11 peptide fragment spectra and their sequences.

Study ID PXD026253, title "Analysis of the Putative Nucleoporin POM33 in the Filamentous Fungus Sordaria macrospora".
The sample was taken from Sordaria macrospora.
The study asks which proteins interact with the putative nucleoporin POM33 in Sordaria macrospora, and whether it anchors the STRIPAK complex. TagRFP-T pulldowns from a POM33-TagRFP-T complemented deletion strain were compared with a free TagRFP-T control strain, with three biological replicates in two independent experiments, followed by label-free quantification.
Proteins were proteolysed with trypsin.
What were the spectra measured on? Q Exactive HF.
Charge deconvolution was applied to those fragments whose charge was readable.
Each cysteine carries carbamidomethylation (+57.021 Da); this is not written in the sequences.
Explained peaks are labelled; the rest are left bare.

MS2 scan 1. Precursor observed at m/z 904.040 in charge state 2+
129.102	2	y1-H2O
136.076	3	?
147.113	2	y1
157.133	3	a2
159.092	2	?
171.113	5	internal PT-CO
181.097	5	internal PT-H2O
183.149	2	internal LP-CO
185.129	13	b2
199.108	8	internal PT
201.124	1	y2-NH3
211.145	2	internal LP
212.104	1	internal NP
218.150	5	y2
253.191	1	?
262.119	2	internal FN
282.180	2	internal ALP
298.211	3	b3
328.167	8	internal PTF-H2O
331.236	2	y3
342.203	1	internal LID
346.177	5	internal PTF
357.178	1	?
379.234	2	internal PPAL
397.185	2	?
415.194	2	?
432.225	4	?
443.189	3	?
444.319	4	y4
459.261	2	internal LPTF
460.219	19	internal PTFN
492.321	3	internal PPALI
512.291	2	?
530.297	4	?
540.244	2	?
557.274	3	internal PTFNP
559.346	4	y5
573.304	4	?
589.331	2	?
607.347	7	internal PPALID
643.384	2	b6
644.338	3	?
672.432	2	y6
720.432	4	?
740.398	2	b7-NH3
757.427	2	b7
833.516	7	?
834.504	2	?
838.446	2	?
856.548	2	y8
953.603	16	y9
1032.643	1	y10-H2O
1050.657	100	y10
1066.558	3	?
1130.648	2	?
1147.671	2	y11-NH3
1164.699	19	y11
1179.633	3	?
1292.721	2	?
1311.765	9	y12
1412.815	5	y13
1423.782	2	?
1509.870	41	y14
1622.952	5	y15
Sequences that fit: {"IALPTFNPPALIDLIAK": "99%"}
Backbone bonds with an ion: 14 of 16 | Protein: Branched-chain-amino-acid aminotransferase (SMACR_03391, A0A8S8ZV85)

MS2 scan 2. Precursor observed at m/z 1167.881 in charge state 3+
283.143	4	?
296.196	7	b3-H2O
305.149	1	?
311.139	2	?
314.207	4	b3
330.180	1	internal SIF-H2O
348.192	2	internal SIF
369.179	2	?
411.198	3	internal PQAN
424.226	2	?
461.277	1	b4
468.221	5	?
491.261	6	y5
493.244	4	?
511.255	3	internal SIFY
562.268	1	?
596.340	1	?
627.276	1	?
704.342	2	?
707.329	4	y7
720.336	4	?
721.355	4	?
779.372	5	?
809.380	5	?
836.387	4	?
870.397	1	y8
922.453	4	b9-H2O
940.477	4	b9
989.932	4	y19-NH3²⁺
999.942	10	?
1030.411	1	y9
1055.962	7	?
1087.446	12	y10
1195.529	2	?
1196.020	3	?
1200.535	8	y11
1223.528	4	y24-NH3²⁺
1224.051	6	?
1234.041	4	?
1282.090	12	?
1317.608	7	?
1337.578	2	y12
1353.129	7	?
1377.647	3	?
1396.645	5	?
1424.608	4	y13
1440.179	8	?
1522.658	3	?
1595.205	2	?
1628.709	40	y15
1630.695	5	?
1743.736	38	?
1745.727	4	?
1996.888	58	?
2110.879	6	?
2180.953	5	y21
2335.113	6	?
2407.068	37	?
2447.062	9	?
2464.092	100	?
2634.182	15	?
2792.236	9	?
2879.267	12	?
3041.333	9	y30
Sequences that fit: {"LSIFYSSAAVGPQANPGVNGFSHLGCYSEGTTGR": "90%"}
Backbone bonds with an ion: 13 of 33 | Protein: WSC domain-containing protein (SMACR_04850, A0A8S8ZXU5)

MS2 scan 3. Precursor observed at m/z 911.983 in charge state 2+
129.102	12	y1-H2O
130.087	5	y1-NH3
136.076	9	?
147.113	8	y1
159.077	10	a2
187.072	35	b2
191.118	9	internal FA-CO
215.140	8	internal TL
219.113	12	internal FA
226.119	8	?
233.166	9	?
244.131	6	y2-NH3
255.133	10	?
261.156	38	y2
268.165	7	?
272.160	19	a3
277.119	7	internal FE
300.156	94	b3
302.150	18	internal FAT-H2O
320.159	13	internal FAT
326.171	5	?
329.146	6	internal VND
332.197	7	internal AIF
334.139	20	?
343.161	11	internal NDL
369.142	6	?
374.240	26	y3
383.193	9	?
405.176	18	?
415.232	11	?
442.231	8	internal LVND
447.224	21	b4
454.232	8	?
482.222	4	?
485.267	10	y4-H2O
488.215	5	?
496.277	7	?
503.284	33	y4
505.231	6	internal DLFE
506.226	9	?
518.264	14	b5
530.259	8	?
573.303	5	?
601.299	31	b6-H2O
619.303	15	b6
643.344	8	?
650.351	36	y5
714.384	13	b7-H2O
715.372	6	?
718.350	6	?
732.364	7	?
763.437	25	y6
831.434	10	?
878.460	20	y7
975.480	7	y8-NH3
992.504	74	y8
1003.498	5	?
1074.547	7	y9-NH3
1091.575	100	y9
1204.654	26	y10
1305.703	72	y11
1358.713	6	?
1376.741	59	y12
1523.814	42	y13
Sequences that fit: {"DAIFATLVNDLFELNK": "99%"}
Backbone bonds with an ion: 14 of 15 | Protein: guanosine-diphosphatase (SMACR_02571, A0A8S8ZS18)

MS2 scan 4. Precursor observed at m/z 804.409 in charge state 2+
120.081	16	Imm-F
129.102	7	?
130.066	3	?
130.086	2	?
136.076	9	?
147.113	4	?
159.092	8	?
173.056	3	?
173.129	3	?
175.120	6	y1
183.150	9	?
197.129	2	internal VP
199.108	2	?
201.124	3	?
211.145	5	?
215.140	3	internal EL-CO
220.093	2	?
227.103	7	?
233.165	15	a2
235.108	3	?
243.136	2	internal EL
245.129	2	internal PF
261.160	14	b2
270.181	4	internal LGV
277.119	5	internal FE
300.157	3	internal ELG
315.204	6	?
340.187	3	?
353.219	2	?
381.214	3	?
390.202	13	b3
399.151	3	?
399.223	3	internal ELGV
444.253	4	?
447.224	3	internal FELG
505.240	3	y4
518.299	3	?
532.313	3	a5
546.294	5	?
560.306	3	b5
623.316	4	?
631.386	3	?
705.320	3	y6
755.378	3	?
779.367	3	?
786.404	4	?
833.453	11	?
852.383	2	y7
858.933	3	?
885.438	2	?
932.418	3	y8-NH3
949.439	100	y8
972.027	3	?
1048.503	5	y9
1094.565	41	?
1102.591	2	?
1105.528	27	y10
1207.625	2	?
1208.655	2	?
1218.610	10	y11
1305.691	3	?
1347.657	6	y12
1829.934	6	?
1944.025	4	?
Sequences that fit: {"LFELGVPFAENSER": "99%"}
Backbone bonds with an ion: 9 of 13 | Protein: Peroxidase (SMACR_04573, A0A8S8ZYY6)

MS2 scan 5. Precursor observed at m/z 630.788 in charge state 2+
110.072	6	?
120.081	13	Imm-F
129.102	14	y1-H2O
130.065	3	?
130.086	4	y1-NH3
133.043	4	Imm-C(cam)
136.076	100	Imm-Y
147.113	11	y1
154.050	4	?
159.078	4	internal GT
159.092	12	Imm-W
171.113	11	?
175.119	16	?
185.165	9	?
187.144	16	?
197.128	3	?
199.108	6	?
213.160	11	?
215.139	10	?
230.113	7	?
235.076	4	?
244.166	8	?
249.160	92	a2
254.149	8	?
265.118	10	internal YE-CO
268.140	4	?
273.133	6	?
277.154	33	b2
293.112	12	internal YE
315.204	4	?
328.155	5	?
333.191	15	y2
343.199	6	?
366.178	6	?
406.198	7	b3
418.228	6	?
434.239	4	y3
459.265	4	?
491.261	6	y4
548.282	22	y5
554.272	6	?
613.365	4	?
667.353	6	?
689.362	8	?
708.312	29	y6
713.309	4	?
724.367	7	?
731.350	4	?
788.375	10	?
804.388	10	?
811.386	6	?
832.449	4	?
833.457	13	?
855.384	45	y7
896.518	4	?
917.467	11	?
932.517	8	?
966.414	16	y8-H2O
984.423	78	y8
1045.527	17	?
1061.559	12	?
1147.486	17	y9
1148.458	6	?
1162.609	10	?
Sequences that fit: {"LYEFCGGTWK": "99%"}
Backbone bonds with an ion: 9 of 9 | Protein: alpha-amylase (SMACR_03618, A0A8S9A1M9)

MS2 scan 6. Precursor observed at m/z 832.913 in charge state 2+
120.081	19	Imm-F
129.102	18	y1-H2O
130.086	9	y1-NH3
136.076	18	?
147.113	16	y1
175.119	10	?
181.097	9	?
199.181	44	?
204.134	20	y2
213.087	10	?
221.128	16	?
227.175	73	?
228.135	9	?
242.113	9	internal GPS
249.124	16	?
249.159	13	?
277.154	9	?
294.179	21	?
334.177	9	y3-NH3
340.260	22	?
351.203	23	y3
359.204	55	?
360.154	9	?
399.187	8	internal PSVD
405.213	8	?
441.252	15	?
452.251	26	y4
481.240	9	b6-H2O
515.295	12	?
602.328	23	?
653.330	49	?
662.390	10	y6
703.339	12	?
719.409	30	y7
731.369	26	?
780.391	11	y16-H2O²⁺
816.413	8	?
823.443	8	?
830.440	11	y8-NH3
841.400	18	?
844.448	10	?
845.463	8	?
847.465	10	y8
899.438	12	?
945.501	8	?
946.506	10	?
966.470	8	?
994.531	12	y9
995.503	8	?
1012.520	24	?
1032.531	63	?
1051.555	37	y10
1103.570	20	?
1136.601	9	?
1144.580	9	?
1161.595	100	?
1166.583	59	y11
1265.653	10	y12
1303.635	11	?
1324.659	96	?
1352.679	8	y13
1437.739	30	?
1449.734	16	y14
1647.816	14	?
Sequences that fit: {"SAGPSVDGFQGPITFGK": "90%"}
Backbone bonds with an ion: 13 of 16 | Protein: Uncharacterized protein (SMACR_04420, A0A8S8ZRA8)

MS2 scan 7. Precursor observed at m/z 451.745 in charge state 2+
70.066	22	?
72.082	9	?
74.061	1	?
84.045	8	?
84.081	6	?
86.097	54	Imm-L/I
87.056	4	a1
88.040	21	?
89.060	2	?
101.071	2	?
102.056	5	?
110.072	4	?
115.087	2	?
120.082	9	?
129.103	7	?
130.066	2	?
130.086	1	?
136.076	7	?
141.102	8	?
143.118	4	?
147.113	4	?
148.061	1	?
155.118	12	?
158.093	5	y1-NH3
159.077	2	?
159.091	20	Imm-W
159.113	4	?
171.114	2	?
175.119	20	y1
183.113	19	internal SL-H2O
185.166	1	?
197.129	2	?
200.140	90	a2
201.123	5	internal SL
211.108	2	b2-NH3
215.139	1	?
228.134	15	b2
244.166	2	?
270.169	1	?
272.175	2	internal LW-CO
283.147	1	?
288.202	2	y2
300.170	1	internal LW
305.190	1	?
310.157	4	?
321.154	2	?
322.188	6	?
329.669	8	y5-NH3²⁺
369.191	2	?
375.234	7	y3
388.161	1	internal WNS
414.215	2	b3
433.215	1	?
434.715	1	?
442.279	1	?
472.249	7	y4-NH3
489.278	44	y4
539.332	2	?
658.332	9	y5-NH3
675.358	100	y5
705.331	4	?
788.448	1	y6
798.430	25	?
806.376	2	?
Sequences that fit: {"NLWNSLR": "99%"}
Backbone bonds with an ion: 6 of 6 | Protein: Uncharacterized protein (SMACR_05693, A0A8S8ZV98)

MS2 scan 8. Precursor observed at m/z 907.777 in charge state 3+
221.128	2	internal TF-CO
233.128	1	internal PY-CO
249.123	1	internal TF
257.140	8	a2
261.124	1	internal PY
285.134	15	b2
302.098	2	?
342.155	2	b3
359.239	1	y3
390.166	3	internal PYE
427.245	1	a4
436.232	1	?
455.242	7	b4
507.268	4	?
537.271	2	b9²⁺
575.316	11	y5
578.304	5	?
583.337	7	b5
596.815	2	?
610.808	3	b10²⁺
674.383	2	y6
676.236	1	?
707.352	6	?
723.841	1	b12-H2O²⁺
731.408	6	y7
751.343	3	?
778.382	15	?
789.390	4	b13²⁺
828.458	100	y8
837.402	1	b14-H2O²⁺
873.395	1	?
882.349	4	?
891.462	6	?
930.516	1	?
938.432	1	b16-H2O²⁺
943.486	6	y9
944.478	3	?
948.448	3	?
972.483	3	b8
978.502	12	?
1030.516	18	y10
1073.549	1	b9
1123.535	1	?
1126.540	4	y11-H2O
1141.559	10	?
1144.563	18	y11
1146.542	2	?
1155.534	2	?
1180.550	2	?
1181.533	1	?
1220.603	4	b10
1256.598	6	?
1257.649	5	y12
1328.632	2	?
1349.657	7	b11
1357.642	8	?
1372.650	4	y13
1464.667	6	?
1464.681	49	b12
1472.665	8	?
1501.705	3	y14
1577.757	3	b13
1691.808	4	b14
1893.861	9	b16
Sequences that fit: {"HFGLKPYETFEDINSDPGVSEALR": "99%"}
Backbone bonds with an ion: 17 of 23 | Protein: Linoleate diol synthase (SMACR_09193, A0A8S9A3N1)

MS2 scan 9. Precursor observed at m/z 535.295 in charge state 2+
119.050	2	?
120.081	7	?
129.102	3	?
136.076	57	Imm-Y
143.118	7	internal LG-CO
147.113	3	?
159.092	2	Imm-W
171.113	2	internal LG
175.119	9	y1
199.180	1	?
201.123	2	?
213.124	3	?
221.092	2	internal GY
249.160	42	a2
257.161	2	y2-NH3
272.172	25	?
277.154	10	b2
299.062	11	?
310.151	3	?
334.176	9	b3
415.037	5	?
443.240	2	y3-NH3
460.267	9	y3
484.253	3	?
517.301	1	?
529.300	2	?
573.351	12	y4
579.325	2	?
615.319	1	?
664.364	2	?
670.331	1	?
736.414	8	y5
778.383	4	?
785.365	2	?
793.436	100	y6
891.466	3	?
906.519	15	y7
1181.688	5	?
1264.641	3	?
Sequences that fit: {"YLGYLWVR": "99%"}
Backbone bonds with an ion: 6 of 7 | Protein: amidase (SMACR_01628, A0A8S8ZWM5)

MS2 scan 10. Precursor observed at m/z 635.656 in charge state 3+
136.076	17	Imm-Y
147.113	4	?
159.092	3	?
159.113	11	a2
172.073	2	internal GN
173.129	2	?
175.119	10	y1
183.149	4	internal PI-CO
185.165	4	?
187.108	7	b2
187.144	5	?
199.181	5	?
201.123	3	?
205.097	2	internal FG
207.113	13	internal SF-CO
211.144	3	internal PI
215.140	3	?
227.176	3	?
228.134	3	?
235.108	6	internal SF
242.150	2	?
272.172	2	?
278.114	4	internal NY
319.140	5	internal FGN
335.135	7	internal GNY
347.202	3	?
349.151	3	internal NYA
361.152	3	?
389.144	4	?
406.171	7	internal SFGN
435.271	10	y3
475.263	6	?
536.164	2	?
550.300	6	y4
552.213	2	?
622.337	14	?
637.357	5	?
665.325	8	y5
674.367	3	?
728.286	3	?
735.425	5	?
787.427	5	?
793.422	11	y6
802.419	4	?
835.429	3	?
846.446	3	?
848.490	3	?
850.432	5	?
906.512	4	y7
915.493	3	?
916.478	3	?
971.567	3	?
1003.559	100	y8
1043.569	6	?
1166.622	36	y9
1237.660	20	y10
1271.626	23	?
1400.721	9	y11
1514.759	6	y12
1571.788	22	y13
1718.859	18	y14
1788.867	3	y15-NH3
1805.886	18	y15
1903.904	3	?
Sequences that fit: {"VSFGNYAYPIKDDFLR": "99%"}
Backbone bonds with an ion: 14 of 15 | Protein: Glucose-methanol-choline oxidoreductase N-terminal domain-containing protein (SMACR_06860, A0A8S8Z9Q7)

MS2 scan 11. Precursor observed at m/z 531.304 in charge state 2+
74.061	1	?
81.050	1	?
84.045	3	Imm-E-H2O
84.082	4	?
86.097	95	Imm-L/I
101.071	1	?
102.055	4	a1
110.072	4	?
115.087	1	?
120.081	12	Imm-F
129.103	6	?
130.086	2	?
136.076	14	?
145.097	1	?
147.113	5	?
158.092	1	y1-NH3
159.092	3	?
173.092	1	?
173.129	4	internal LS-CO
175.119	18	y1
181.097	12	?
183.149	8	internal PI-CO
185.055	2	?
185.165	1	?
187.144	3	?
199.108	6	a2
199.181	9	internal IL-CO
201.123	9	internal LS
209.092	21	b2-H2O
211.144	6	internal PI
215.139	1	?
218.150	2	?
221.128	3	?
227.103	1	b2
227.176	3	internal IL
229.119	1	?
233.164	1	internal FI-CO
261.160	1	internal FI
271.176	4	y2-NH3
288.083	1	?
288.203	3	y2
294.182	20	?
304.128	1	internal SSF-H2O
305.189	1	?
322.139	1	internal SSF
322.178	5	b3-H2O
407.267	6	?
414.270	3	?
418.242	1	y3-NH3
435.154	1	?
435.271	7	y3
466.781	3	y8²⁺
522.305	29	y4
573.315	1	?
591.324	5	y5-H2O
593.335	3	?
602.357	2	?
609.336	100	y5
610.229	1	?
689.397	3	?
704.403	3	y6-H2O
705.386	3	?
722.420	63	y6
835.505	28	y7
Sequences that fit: {"EPILSSFIR": "99%"}
Backbone bonds with an ion: 8 of 8 | Protein: AP-1 complex subunit gamma (SMACR_04465, A0A8S8ZWY4)